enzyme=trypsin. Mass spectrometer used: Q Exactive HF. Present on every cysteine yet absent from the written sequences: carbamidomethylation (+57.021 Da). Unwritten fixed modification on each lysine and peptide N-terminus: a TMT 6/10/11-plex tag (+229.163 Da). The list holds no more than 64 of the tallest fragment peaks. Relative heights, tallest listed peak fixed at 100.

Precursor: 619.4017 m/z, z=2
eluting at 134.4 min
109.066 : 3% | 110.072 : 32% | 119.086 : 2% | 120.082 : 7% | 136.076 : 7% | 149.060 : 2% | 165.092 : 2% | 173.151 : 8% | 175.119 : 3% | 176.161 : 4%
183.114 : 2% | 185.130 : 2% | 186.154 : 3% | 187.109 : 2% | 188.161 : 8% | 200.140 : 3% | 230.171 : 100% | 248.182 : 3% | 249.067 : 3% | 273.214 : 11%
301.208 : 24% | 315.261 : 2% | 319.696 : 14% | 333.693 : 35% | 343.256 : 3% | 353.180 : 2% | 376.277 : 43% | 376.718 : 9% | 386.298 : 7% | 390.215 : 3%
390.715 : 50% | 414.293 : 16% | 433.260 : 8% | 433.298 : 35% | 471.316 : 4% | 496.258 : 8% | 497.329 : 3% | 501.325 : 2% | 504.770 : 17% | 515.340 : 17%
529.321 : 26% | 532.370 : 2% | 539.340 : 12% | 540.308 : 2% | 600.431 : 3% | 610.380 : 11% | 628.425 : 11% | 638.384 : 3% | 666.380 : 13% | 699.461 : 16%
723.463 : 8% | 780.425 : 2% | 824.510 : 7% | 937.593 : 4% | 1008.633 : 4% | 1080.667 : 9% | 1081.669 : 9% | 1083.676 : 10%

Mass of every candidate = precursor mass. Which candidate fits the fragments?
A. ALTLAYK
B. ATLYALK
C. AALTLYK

A fits best. Ion matches (b and y): 11 for A, 5 for B and 5 for C.

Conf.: secure, 99%
Assignments:
136.076 imm(Y)
230.171 whole tag
273.214 a1
301.208 b1
376.277 y1
386.298 a2
414.293 b2
497.329 b3-H2O
515.340 b3
539.340 y2
600.431 a4
610.380 y3
628.425 b4
699.461 b5
723.463 y4
824.510 y5
937.593 y6